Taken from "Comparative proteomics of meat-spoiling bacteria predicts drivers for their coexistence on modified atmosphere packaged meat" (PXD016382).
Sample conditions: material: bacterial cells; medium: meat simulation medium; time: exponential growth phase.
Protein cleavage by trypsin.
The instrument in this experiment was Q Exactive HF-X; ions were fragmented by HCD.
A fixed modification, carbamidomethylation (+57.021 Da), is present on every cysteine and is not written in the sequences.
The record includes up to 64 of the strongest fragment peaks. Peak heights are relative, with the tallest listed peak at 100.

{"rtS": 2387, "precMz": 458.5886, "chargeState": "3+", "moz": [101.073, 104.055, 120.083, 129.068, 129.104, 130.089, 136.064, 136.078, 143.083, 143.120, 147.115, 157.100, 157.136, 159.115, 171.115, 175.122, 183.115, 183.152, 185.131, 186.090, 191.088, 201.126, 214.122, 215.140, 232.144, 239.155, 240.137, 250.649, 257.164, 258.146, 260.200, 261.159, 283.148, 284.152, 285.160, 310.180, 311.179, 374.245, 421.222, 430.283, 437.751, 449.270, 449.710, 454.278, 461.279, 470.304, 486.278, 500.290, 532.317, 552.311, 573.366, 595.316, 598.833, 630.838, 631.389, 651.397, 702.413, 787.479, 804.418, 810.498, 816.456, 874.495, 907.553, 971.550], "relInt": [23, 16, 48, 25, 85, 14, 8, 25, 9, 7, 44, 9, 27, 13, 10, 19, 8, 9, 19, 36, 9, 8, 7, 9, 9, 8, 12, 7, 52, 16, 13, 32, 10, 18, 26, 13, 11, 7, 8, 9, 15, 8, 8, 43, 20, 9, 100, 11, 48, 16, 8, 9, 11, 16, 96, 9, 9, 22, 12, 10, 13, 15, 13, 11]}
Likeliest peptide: IASMPPLKDVM[Oxidation]R [0.99]
Elemental formula: C59H104N16O17S2
Calculated monoisotopic mass: 1372.7207 Da
Precursor mass error: +16.9 ppm
Bonds covered: 5 of 11
Observed mass: 1372.744 Da
Order not fixed by the main ion series: S3-M4, P6-M11
Fragment assignments: {"175.12": "y(1)", "874.50": "y(7)", "437.75": "y(7)++", "971.55": "y(8)", "486.28": "y(8)++", "595.32": "y(10)++", "630.84": "y(11)++", "185.13": "b(2)", "810.50": "y(7)-CH4SO", "907.55": "y(8)-CH4SO", "454.28": "y(8)-CH4SO++", "598.83": "y(11)-CH4SO++", "157.14": "a(2)", "104.06": "imm. M"}